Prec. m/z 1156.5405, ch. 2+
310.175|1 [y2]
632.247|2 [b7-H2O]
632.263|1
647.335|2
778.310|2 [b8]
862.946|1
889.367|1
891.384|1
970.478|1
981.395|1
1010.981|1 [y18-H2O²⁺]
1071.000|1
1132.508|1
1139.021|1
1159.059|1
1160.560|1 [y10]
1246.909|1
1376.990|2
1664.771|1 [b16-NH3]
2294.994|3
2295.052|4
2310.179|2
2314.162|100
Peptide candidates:
#1 DGTTSSTQFNISNLQSGTYYK: uncertain

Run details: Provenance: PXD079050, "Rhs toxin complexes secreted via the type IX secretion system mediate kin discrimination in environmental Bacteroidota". Source species: Chryseobacterium nematophagum. Sample details: material: culture supernatant (secreted proteins); genotype: wild type; time: overnight culture; extract: TCA precipitation. The digestion used trypsin. Run on timsTOF HT.